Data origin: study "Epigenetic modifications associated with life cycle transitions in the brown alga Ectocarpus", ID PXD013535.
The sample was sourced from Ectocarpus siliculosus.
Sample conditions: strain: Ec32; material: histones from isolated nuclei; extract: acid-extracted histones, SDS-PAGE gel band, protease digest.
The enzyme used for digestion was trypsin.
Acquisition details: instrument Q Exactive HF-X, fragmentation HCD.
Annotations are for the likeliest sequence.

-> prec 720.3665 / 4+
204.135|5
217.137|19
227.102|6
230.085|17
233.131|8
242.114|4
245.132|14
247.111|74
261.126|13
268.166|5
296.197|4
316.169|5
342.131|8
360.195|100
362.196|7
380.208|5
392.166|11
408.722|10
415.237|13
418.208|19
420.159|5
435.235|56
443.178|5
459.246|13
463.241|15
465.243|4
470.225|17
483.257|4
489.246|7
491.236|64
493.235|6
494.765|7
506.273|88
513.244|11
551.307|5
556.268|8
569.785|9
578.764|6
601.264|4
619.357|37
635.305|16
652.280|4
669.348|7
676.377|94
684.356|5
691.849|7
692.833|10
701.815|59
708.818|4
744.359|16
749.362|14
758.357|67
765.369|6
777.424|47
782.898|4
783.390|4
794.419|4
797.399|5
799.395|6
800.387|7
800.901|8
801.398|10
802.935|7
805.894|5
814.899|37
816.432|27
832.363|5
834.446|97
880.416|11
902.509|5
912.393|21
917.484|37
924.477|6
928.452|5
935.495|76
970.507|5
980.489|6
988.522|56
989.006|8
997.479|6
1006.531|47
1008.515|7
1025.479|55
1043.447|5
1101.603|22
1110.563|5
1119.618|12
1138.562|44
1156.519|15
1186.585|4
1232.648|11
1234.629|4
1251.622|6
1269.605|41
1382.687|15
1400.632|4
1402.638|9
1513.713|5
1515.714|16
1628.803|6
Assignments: 435.235: y3 +PYR | 506.273: y4 +A | 619.357: y5 +I | 676.377: y6 +G | 777.424: y7 +T | 834.446: y8 +G | 935.495: y9 +T | 1006.531: y10 +A | 1119.618: y11 +I | 247.111: b2 +VM[Oxidation] | 360.195: b3 +L | 491.236: b4 +M | 832.363: b7 +PED | 701.815: b12++ | 1515.714: b13 +L | 758.357: b13++ | 1628.803: b14 +I | 814.899: b14++ | 880.416: b15++ +M | 418.208: y3-NH3 | 489.246: y4-NH3 | 380.208: y7-H2O++ | 816.432: y8-H2O | 408.722: y8-H2O++ | 917.484: y9-H2O | 459.246: y9-H2O++ | 988.522: y10-H2O | 494.765: y10-H2O++ | 1101.603: y11-H2O | 551.307: y11-H2O++ | 1232.648: y12-H2O | 1251.622: y23-NH3++ | 296.197: b3-CH4SO | 805.894: b14-H2O++ | 928.452: b16-NH3++ | 463.241: a4 | 217.137: internal LM-CO | 227.102: internal PE | 233.131: internal M[Oxidation]L-CO | 245.132: internal LM | 261.126: internal M[Oxidation]L | 316.169: internal MIA | 342.131: internal PED | 392.166: internal M[Oxidation]LM | 443.178: internal PETD | 470.225: internal PEDK | 669.348: internal PETDLI
Sequence: VM[Oxidation]LMPEDKPETDLIMIATGTGIAPYR
P(correct): 99%
Theoretical neutral mass: 2877.4326 Da | Share of listed intensity explained: 72% | Backbone bonds with an ion: 16 of 25 | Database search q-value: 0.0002 | Taxon: Ectocarpus siliculosus